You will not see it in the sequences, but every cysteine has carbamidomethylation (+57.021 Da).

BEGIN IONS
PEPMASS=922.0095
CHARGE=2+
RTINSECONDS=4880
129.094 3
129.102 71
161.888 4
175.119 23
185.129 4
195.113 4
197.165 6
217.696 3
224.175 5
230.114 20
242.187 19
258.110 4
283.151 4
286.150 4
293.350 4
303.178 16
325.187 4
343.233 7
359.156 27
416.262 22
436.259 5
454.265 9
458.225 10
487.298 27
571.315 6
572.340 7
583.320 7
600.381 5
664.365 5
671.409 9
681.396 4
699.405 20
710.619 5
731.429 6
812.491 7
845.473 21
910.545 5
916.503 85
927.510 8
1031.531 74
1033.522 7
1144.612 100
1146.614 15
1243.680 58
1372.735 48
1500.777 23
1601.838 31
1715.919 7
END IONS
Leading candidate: KLTQEVIDANMLAIQR (firm, 99%)
Modifications: none
Error: +0.6 ppm
Intensity explained: 81%
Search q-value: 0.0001
Neutral mass: 1842.004 Da
Order not fixed by the main ion series: K1-L2
Explained peaks: y1+ = 175.12, int LA = 185.13, b2-H2O+ = 224.18, int TQ = 230.11, b2+ = 242.19, int QE = 258.11, y2-NH3+ = 286.15, y2+ = 303.18, b3+ = 343.23, int TQE = 359.16, y3+ = 416.26, b4-NH3+ = 454.27, int TQEV = 458.23, y4+ = 487.30, b5-NH3+ = 583.32, y5+ = 600.38, a6+ = 671.41, b6-H2O+ = 681.40, b6+ = 699.41, y6+ = 731.43, b7+ = 812.49, y7+ = 845.47, y8+ = 916.50, b8+ = 927.51, y9+ = 1031.53, y10+ = 1144.61, y11+ = 1243.68, y12+ = 1372.74, y13+ = 1500.78, y14+ = 1601.84

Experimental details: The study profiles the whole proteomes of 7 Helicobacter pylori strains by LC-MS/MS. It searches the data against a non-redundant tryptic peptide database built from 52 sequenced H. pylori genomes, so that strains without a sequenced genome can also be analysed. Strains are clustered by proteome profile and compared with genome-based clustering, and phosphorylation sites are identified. Recorded for this sample: organism: Helicobacter pylori. Peptides were generated by digestion with trypsin.